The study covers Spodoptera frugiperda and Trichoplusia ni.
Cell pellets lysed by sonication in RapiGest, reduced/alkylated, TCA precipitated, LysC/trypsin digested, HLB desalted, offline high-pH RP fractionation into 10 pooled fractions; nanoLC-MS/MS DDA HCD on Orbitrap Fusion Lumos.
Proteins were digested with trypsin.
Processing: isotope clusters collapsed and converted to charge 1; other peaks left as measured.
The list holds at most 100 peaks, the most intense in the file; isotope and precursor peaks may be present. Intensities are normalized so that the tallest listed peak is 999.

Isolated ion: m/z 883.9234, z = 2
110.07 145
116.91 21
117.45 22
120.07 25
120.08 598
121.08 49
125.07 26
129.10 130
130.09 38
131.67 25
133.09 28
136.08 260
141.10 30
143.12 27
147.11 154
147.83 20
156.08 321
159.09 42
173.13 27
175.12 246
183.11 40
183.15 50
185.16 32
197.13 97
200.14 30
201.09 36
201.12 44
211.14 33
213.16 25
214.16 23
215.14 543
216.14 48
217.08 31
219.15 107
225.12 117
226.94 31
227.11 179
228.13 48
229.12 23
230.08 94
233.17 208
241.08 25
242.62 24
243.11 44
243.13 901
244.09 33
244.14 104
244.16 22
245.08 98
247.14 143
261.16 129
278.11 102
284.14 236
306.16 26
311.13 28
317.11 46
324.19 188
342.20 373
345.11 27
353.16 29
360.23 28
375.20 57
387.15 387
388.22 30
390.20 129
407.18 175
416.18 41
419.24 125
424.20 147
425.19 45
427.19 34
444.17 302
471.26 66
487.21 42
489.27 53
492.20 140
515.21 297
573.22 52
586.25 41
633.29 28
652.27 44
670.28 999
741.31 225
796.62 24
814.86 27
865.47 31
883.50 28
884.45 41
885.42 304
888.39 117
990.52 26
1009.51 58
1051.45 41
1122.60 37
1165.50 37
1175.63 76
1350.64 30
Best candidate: ELVFINYFAPWC(cam)AH, almost certain
Formula: C86H115N19O20S; Precursor error: +2.0 ppm; Intensity explained: 70%; From protein: Thioredoxin domain-containing protein 5 homolog (LOC118269527, A0A9R0EKH7); Location: 288-301; Neutral mass: 1765.832 Da; Order taken from the database: E1-L2
Peak identities: y1 = 156.08; y2 = 227.11; y3 = 387.15; y4 = 573.22; y5 = 670.28; y6 = 741.31; y7 = 888.39; y8 = 1051.45; y9 = 1165.50; b2 = 243.13; b3 = 342.20; b4 = 489.27; b2-H2O = 225.12; b3-H2O = 324.19; b4-H2O = 471.26; b8-NH3 = 1009.51; a2 = 215.14; internal-LV-CO = 185.16; internal-IN-CO = 200.14; internal-LV = 213.16; internal-VF-CO = 219.15; internal-IN = 228.13; internal-FI-CO = 233.17; internal-VF = 247.14; internal-FI = 261.16; internal-NY = 278.11; internal-PW = 284.14; internal-LVF = 360.23; internal-FIN = 375.20; internal-NYF = 425.19; internal-PWC(cam) = 444.17; internal-APWC(cam) = 515.21; immonium H = 110.07; immonium F = 120.08; immonium Y = 136.08; immonium W = 159.09; immonium F isotope = 121.08; a2 isotope = 216.14; b2 isotope = 244.14